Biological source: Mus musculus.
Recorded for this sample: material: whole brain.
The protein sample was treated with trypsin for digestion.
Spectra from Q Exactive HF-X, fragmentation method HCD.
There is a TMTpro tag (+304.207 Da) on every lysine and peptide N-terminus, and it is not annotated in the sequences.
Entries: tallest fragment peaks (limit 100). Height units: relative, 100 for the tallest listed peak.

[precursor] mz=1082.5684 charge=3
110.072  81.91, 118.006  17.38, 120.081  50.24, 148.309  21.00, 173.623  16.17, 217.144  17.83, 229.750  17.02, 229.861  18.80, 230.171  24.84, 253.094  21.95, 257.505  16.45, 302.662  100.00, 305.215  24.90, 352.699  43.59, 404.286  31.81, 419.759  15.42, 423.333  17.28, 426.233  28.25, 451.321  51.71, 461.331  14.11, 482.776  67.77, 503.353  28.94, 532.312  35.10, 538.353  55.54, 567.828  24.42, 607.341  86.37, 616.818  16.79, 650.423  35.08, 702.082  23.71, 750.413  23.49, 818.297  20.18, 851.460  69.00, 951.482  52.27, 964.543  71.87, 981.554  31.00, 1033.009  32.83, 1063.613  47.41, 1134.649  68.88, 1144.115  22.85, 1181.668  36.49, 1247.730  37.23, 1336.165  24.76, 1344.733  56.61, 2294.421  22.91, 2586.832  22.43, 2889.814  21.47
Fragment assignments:
451.321 y1
538.353 y2
981.554 y6
1181.668 y8
1344.733 y9
607.341 b3
851.460 b5
964.543 b6
1063.613 b7
1134.649 b8
1247.730 b9
750.413 b11^2+
951.482 b15^2+
1033.009 b16^2+
253.094 internal-HD
110.072 immonium H
120.081 immonium F
305.215 cleaved tag
Top candidate: TSNPFLVAIHDSEADYVTTDNLSK
Assignment confidence: 99%
PTMs: only the fixed ones | Elemental formula: C131[13C]14H227N31[15N]4O48 | Mass error: +2.6 ppm | Share of listed intensity explained: 54% | Cleavages seen: 12 of 23 | Order not fixed by the main ion series: T1-N3, P4-F5, H10-D11, S12-D15, V17-T18, T19-L22